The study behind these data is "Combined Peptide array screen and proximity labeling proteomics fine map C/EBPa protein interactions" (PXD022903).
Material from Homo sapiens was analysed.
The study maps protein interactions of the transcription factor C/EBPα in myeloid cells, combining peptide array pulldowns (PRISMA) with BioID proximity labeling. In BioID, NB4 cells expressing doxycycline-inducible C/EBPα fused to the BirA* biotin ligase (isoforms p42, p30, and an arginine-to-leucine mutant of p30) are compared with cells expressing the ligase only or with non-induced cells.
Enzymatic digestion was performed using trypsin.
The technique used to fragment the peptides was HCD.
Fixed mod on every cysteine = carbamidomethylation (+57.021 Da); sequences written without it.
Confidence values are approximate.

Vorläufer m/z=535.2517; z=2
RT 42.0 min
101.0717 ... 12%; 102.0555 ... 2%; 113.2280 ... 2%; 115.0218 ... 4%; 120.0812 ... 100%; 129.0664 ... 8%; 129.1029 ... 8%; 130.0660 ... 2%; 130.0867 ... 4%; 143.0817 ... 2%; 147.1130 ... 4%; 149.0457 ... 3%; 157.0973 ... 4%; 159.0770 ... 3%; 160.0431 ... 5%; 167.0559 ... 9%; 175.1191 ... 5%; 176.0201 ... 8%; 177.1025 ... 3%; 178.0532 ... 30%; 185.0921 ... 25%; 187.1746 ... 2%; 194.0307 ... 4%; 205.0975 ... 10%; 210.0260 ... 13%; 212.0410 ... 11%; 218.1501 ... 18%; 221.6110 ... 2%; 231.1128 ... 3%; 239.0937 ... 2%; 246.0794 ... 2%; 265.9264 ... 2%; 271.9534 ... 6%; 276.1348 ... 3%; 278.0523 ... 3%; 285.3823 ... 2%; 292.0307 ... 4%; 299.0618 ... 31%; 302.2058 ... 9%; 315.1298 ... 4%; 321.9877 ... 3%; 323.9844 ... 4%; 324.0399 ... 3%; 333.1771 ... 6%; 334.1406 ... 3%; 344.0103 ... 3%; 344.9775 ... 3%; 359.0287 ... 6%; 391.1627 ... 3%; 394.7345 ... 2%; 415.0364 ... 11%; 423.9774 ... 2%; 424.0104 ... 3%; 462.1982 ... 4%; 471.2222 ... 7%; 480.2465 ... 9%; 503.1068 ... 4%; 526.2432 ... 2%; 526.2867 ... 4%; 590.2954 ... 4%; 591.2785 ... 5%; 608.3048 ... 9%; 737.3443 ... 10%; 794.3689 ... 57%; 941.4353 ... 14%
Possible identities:
1. GAFGEQFDAK | 0.99
Modified residues: none | Calculated monoisotopic mass: 1068.4876 Da | Precursor mass error: +1.1 ppm | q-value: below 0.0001 | Source protein: Transcriptional-regulating factor 1 (TRERF1, Q96PN7) | Taxon: Homo sapiens | Neutral mass: 1068.489 Da | Residues whose order the peaks leave open: G1-A2
Matched peaks: 101.0717 a2, 102.0555 imm E, 120.0812 imm F, 129.0664 b2, 129.1029 y1-H2O, 130.0867 y1-NH3, 147.1130 y1, 177.1025 int(FG-CO), 205.0975 int(FG), 218.1501 y2, 276.1348 b3, 315.1298 int(GEQ), 333.1771 y3, 334.1406 int(FGE), 391.1627 int(QFD), 462.1982 b5, 471.2222 y8²⁺, 480.2465 y4, 526.2432 precursor-H2O²⁺, 590.2954 y5-H2O, 591.2785 y5-NH3, 608.3048 y5, 737.3443 y6, 794.3689 y7, 941.4353 y8